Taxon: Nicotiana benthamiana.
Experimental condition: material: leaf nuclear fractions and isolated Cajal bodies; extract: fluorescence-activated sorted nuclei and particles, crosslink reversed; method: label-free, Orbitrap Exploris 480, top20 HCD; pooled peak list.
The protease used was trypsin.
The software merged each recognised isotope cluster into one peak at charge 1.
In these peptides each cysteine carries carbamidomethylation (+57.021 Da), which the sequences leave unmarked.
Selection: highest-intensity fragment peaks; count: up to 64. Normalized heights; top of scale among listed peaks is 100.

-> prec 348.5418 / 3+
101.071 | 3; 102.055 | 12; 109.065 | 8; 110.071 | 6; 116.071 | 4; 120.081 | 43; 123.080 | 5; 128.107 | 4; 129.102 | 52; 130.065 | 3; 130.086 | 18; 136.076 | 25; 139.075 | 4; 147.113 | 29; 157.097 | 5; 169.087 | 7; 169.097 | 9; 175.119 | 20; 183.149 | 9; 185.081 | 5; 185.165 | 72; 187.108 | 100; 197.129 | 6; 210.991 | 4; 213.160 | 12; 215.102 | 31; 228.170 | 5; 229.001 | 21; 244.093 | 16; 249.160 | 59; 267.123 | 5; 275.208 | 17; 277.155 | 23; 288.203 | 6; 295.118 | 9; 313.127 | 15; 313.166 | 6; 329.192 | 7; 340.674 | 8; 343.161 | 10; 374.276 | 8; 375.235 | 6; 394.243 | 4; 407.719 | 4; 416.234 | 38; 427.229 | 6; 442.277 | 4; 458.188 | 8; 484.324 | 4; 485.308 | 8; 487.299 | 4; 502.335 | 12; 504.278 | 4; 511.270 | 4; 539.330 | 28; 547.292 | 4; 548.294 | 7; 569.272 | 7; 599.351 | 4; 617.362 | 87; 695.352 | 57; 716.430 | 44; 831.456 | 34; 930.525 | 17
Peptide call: LVDVDQVKK (prob. 99%)
PTMs: none | Theoretical neutral mass: 1042.6023 Da | Intensity explained: 44% | Cleavages seen: 8 of 8 | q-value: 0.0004 | Observed mass: 1042.604 Da
Peak assignments: 101.071 [immonium Q] | 129.102 [y1-H2O] | 130.086 [y1-NH3] | 147.113 [y1] | 185.165 [a2] | 213.160 [b2] | 275.208 [y2] | 343.161 [VDQ internal] | 374.276 [y3] | 407.719 [y7-NH3^2] | 416.234 [y7^2] | 458.188 [DVDQ internal] | 484.324 [y4-H2O] | 485.308 [y4-NH3] | 502.335 [y4] | 599.351 [y5-H2O] | 617.362 [y5] | 716.430 [y6] | 831.456 [y7] | 930.525 [y8]